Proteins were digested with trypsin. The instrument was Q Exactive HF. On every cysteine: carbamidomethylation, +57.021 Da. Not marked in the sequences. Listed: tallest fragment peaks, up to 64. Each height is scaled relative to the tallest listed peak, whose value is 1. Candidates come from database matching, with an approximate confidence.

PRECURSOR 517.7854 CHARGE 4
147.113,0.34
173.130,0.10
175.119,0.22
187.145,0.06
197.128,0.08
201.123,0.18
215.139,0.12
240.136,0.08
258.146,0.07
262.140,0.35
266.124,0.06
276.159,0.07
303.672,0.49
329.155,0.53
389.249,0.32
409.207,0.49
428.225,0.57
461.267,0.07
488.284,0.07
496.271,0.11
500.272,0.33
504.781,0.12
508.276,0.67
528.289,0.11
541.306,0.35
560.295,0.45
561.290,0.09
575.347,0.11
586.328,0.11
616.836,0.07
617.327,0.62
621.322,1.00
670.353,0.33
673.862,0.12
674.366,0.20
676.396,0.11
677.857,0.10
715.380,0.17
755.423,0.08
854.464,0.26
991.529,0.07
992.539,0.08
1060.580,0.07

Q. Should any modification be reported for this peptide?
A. Nope.

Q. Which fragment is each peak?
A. 147.11 y(1), 262.14 y(2), 409.21 y(3), 508.28 y(4), 329.16 b(3), 428.23 b(4), 541.31 b(5), 670.35 b(6), 854.46 b(8), 991.53 b(9), 496.27 b(9)(2+), 560.30 b(10)(2+), 616.84 b(11)(2+), 673.86 b(12)(2+), 1060.58 y(9)-NH3, 715.38 b(13)-H2O(2+), 187.15 int(TI-CO), 197.13 int(TI-H2O), 215.14 int(TI), 266.12 int(HQ), 992.54 b(9) isotope

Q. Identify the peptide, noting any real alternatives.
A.
1. RGDVLELAHQINTIVFDK - 99%